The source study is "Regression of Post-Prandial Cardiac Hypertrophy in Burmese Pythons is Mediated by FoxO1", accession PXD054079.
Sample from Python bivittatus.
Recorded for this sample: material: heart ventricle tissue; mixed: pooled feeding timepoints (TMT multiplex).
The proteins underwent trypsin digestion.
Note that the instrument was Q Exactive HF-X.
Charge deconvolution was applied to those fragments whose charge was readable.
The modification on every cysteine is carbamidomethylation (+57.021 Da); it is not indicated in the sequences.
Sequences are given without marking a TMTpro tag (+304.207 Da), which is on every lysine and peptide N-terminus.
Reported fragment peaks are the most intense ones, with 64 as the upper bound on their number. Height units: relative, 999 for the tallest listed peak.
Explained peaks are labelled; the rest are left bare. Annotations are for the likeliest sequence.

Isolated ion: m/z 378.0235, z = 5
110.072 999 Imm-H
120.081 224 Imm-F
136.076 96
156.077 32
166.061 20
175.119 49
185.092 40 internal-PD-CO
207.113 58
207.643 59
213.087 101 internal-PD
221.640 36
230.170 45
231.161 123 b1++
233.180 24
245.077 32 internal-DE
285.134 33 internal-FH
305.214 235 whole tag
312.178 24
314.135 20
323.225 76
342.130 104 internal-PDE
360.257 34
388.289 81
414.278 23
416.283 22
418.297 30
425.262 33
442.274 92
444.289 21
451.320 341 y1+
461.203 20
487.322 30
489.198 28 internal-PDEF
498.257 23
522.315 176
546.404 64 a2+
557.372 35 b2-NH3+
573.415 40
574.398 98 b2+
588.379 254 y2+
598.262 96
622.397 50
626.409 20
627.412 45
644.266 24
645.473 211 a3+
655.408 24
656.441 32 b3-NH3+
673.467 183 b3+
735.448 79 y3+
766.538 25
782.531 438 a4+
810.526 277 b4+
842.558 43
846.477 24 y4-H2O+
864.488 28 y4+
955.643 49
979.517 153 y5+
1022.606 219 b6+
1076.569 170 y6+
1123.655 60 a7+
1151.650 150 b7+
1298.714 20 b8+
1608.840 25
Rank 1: RLVHPDEFHK, probability 0.99
PTMs: only the fixed ones
Chemical formula: C74[13C]14H138N20[15N]4O21
Error: -0.4 ppm
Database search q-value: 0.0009
Specificity: one end was not made by the enzyme
Order not fixed by the main ion series: none